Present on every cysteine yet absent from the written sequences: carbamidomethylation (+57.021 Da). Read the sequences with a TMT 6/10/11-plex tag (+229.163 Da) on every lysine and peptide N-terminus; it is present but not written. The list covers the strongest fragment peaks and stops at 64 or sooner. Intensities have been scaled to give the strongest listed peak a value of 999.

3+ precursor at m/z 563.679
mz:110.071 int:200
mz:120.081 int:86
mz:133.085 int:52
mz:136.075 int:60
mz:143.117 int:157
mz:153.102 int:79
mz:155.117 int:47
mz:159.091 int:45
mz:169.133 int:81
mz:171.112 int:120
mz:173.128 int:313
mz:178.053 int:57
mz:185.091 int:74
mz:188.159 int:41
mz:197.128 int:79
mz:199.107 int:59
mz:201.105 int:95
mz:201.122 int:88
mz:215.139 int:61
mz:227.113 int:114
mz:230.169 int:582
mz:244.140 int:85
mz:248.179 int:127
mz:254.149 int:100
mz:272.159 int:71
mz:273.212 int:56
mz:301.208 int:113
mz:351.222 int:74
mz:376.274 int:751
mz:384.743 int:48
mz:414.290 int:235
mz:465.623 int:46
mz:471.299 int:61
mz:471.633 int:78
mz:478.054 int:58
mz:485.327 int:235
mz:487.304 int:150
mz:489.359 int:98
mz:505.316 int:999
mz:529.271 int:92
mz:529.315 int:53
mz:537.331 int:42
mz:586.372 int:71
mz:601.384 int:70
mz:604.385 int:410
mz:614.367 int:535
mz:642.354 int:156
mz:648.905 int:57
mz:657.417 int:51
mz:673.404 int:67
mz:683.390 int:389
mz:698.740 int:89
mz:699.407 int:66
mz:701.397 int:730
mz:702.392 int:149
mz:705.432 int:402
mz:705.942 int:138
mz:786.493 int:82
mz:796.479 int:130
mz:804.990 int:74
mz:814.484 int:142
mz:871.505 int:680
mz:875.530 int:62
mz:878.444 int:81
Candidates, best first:
1. ALAESIGITVEK (prob. 99%)
Modified residues: only the fixed ones | Monoisotopic mass: 1688.0126 Da | Share of listed intensity explained: 73% | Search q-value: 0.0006
What each peak is: internal IG-CO 143.117, internal IG 171.112, internal SI-CO 173.128, internal IT-H2O 197.128, internal SI 201.122, internal IT 215.139, cleaved tag 230.169, internal GIT-H2O 254.149, internal GIT 272.159, a1 273.212, b1 301.208, y1 376.274, b2 414.290, b3 485.327, y2-H2O 487.304, y2 505.316, y3-H2O 586.372, y3 604.385, b4 614.367, a5 673.404, b5-H2O 683.390, b5 701.397, y4 705.432, a6 786.493, b6-H2O 796.479, b6 814.484, b7 871.505, y6 875.530

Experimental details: Digestion: trypsin.